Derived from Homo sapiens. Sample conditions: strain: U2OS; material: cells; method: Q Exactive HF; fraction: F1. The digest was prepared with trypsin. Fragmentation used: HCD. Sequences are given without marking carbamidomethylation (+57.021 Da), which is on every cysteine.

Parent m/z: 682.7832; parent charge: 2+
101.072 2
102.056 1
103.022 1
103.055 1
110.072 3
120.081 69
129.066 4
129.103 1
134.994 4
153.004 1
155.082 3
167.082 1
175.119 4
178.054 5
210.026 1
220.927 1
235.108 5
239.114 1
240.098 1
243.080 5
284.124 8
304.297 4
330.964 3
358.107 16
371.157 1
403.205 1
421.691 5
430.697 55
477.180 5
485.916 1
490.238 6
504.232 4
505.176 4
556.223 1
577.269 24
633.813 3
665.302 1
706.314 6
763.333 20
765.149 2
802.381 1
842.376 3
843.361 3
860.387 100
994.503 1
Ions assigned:
175.119  y1 +R
403.205  y3 +NN
490.238  y4 +S
577.269  y5 +S
706.314  y6 +E
763.333  y7 +G
860.387  y8 +P
430.697  y8++
504.232  y9++ +F
243.080  b2 +[Gln->pyro-Glu]-QM
358.107  b3 +D
505.176  b4 +F
842.376  y8-H2O
843.361  y8-NH3
421.691  y8-H2O++
477.180  a4
155.082  internal PG
284.124  internal PGE
371.157  internal PGES
101.072  imm. Q
102.056  imm. E
120.081  imm. F
Candidate sequences:
1. [Gln->pyro-Glu]-QMDFPGESSNNR [high]
PTMs: cyclisation to pyroglutamate on the N-terminus
Explained intensity: 88%
Protein match: Zinc finger protein 638 (ZNF638, Q14966)
Protein's organism: Homo sapiens
Residues the ladder does not order: Q1-M2